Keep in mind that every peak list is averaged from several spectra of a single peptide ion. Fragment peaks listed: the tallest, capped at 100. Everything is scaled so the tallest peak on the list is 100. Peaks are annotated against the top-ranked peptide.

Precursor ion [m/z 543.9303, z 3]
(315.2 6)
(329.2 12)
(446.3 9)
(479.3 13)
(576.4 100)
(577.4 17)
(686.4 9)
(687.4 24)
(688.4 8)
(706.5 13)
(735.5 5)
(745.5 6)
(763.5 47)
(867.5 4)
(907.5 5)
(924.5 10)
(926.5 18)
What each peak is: 479.3 (y4); 576.4 (y5); 867.5 (y7); 924.5 (y8); 315.2 (b3); 446.3 (b4); 706.5 (b6); 763.5 (b7); 926.5 (b8); 686.4 (y6-H2O); 687.4 (y6-NH3); 907.5 (y8-NH3); 745.5 (b7-H2O); 735.5 (a7); 577.4 (y5 M+1)
Suggested sequence: KGEMLFGYQPC[+57.0215]ATK (high)
Modified residues: carbamidomethylation on C11; Theoretical neutral mass: 1628.7691 Da; Bonds covered: 7 of 13; Stretches of unproven order: K1-E3, L5-F6, C11-K14

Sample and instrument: Species: Zea mays. Method used for fragmentation: HCD. Low-resolution MS/MS; allow 0.5 m/z on fragment masses.